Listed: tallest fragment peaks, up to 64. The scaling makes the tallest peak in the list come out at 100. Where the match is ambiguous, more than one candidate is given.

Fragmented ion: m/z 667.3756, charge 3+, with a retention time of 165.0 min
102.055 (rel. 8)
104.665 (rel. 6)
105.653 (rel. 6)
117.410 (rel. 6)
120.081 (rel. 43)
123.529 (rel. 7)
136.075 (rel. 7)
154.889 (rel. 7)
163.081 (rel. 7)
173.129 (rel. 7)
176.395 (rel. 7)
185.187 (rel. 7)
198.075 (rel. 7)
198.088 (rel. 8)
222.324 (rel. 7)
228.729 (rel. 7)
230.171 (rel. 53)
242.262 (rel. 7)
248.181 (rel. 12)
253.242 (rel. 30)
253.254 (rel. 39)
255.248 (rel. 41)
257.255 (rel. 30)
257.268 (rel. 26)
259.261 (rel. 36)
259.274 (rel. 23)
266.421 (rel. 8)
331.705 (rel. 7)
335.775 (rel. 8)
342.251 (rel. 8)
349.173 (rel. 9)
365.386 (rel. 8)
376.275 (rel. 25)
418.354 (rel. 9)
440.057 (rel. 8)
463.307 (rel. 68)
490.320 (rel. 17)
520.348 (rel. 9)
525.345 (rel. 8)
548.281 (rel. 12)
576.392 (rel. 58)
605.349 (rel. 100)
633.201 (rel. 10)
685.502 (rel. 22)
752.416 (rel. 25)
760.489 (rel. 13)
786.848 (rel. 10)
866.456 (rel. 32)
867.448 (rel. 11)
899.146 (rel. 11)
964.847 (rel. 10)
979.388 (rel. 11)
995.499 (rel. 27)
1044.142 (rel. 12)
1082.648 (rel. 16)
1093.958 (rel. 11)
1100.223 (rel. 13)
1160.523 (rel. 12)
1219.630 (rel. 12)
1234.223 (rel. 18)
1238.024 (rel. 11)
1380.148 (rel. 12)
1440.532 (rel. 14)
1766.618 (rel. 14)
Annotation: y1 +K[TMT6plex] = 376.275, y2 +S = 463.307, y3 +I = 576.392, b2 +[TMT6plex]-LF = 490.320, b3 +D = 605.349, b4 +F = 752.416, b5 +N = 866.456, b6 +E = 995.499, immonium E = 102.055, immonium F = 120.081, tag ion = 230.171
Best match: [TMT6plex]-LFDFNETQSIISK[TMT6plex] (confidence 99%)
Chemical formula: C86[13C]8H148N18[15N]2O27; Calculated mass: 1999.1032 Da; Precursor error: +0.9 ppm; Residues the ladder does not order: L1-F2, T7-I10

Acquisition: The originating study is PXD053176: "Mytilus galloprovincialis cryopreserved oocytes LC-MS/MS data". Organism: Mytilus galloprovincialis. Sample conditions: material: oocytes; multiplexed conditions: seawater control, DMSO 1.5 M, ethylene glycol 1.5 M, each cryoprotectant with flash freezing or monitored slow freezing; fraction: 6. Proteins were digested with trypsin. Analysis was carried out on LTQ Orbitrap Elite.